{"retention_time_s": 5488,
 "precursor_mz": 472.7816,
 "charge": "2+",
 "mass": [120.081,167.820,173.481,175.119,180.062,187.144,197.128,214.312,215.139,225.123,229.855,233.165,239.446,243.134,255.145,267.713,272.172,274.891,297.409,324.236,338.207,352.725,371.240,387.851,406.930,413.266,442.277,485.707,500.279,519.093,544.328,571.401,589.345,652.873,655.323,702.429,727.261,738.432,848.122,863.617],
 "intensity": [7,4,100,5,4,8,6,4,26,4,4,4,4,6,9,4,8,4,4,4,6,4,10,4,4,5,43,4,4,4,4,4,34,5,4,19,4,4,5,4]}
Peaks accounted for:
m/z 120.081: imm(F)
m/z 175.119: y1
m/z 197.128: internal VP
m/z 215.139: a2
m/z 225.123: b2-H2O
m/z 243.134: b2
m/z 255.145: y2-NH3
m/z 272.172: y2
m/z 338.207: b3-H2O
m/z 371.240: y3
m/z 442.277: y4
m/z 589.345: y5
m/z 702.429: y6
ID: ELLFAVPR (secure)
Mods: none
Molecular formula: C45H73N11O11
Calculated monoisotopic mass: 943.5491 Da
Precursor mass error: -0.5 ppm
Share of listed intensity explained: 47%
Cleavages seen: 6 of 7
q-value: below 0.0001
Source protein: peptidylprolyl isomerase (CHLRE_16g673953v5, A0A2K3CVS8)
Location: 98-105
Organism: Chlamydomonas reinhardtii
Measured neutral mass: 943.549 Da

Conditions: In terms of species, the sample is from Chlamydomonas reinhardtii. Peptides were produced with trypsin as the protease. Mass spectrometer Orbitrap Fusion, fragmentation HCD.